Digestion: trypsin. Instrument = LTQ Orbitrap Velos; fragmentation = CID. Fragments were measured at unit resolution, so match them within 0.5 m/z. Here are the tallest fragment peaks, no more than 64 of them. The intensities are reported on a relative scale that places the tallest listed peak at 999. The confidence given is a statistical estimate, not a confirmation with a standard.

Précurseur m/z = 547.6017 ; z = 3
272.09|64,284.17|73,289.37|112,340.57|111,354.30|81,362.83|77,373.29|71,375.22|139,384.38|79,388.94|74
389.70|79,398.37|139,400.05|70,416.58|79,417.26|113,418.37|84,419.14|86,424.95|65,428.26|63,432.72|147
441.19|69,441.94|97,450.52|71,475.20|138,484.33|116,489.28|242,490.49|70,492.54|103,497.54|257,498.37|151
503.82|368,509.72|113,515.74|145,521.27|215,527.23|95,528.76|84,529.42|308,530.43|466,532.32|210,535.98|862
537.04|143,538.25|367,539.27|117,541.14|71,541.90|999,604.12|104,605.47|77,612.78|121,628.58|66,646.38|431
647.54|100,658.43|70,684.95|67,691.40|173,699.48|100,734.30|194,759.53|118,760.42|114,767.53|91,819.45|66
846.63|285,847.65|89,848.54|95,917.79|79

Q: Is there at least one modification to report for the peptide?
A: No, none to report.

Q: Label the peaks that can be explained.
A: 417.26 = y3 +LER, 532.32 = y4 +D, 646.38 = y5 +N, 759.53 = y6 +I, 846.63 = y7 +S, 699.48 = y12(2+), 362.83 = b6(2+), 398.37 = b7(2+) +A, 441.94 = b8(2+) +S, 612.78 = b11(2+) +IND, 734.30 = b13(2+) +LE, 605.47 = b5-18, 509.72 = y9(2+) or y13(3+), 541.90 = prec-18(3+), 647.54 = y5 iso1, 847.65 = y7 iso1

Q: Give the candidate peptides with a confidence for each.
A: DQNKHTASINDLER (prob. 0.99)

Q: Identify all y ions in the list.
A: y3, y4, y5, y6, y7 and y12.

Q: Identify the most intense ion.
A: The peak at m/z 541.90 belongs to prec-18(3+), i.e. the whole peptide after loss of water.

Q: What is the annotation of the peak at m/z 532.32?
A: Peak m/z 532.32 -> y4: the last 4 residues (DLER), charge 1+.